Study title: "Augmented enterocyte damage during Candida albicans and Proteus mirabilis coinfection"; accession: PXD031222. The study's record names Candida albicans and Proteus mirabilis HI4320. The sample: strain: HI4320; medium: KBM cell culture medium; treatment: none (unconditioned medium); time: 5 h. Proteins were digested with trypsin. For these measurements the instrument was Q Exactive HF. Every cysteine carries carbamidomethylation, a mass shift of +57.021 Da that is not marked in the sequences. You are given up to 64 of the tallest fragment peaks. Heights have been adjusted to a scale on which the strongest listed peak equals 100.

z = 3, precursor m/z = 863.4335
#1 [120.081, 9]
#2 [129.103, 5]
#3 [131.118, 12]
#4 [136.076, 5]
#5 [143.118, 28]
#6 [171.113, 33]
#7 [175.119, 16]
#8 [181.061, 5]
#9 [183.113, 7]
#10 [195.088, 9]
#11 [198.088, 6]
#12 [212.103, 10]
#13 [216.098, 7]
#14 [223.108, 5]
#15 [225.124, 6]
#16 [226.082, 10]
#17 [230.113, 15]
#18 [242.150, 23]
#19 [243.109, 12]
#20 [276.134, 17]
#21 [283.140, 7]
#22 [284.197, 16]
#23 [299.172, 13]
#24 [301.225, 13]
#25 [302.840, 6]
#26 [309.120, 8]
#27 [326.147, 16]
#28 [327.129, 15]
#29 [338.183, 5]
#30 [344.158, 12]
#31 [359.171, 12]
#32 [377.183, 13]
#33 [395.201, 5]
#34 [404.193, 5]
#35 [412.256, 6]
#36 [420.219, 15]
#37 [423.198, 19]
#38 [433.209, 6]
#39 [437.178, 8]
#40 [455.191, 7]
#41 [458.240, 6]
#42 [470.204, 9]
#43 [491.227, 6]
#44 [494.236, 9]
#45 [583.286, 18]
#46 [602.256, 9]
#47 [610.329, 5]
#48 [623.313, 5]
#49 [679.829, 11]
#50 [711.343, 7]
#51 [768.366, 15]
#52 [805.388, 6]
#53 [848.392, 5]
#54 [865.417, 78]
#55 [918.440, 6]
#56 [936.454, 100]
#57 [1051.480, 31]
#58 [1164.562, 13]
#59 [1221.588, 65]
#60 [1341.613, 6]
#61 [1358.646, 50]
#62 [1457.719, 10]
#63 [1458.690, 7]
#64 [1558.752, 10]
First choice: LGLQNTQFQTVHGLDAPGQYSSAR (almost certain, 99%)
Error: +0.3 ppm | Backbone bonds with an ion: 16 of 23 | Source protein: serine-type D-Ala-D-Ala carboxypeptidase (dacA, B4EV04) | Location: 169-192 | Precursor neutral mass: 2587.279 Da
Peak assignments: 120.081 = imm. F, 136.076 = imm. Y, 143.118 = a2, 171.113 = b2, 175.119 = y1, 195.088 = internal HG, 198.088 = internal NT-H2O, 212.103 = internal TQ-H2O, 216.098 = internal NT, 230.113 = internal TQ, 242.150 = internal LQ, 243.109 = internal QN, 276.134 = internal QF, 283.140 = y5-H2O(2+), 284.197 = b3, 299.172 = internal GLQ, 326.147 = internal QNT-H2O, 338.183 = internal TVH, 344.158 = internal QNT, 359.171 = internal TQF-H2O, 377.183 = internal TQF, 404.193 = internal QFQ, 412.256 = b4, 420.219 = y4, 423.198 = internal HGLD, 433.209 = y8(2+), 491.227 = internal NTQF, 583.286 = y5, 679.829 = y13(2+), 711.343 = y6, 768.366 = y7, 848.392 = y8-NH3, 865.417 = y8, 918.440 = y9-H2O, 936.454 = y9, 1051.480 = y10, 1164.562 = y11, 1221.588 = y12, 1341.613 = y13-NH3, 1358.646 = y13, 1457.719 = y14, 1558.752 = y15